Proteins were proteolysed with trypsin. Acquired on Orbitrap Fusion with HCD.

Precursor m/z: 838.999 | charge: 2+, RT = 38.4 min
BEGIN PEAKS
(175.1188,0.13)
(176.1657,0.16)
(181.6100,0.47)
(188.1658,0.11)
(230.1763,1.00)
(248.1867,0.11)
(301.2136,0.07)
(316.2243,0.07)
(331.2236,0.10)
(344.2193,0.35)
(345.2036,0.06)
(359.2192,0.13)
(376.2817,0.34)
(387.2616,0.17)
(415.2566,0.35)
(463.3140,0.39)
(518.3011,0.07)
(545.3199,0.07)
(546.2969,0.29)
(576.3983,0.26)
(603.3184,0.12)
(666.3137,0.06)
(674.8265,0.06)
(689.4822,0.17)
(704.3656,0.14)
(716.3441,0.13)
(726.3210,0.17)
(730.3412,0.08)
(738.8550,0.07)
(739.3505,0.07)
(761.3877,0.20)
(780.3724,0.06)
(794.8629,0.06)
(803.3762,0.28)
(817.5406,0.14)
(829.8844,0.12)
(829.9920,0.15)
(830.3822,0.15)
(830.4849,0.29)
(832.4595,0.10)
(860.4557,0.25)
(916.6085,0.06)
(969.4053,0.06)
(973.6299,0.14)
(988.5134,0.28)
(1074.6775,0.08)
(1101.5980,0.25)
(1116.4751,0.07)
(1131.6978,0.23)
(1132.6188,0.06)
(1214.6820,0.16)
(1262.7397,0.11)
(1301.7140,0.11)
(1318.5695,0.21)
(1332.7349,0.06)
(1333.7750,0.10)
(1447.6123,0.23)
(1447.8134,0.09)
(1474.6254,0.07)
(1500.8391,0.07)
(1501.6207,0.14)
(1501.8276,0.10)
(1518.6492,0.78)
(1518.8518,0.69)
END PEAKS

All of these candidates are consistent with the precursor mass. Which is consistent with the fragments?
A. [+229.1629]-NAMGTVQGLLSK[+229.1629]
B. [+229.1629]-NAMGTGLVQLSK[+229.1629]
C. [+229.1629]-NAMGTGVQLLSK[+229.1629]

C, namely [+229.1629]-NAMGTGVQLLSK[+229.1629]. Matching b and y ions: 18 for A, 18 for B and 22 for C.

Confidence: confident
Fragment matches: [(316.2243, "a1"), (344.2193, "b1"), (376.2817, "y1"), (387.2616, "a2"), (415.2566, "b2"), (463.3140, "y2"), (518.3011, "a3"), (546.2969, "b3"), (576.3983, "y3"), (603.3184, "b4"), (689.4822, "y4"), (704.3656, "b5"), (761.3877, "b6"), (817.5406, "y5"), (829.9920, "precursor-H2O(2+)"), (830.4849, "precursor-NH3(2+)"), (832.4595, "a7"), (860.4557, "b7"), (916.6085, "y6"), (973.6299, "y7"), (988.5134, "b8"), (1074.6775, "y8"), (1101.5980, "b9"), (1131.6978, "y9"), (1214.6820, "b10"), (1262.7397, "y10"), (1301.7140, "b11"), (1333.7750, "y11")]